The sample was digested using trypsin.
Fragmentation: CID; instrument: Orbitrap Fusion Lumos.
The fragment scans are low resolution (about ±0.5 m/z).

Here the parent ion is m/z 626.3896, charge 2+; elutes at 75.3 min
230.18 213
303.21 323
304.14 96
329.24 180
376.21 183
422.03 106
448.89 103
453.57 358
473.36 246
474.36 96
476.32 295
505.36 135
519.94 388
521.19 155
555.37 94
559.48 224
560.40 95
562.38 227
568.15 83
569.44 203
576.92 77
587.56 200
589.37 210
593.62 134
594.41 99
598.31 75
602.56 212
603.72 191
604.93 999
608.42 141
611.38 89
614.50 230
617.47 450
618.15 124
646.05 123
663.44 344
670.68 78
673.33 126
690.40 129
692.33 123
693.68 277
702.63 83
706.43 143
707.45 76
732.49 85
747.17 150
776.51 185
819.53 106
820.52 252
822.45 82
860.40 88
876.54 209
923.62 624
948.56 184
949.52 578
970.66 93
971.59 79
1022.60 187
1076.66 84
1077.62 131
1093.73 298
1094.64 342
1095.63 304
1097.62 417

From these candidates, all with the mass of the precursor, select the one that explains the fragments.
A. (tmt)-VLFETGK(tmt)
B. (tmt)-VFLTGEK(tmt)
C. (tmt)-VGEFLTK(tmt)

Result: B, (tmt)-VFLTGEK(tmt).

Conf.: 99%
Peak annotations: 329.24 [b1+], 376.21 [y1+], 476.32 [b2+], 505.36 [y2+], 562.38 [y3+], 589.37 [b3+], 617.47 [precursor-H2O++], 663.44 [y4+], 690.40 [b4+], 776.51 [y5+], 876.54 [b6+], 923.62 [y6+]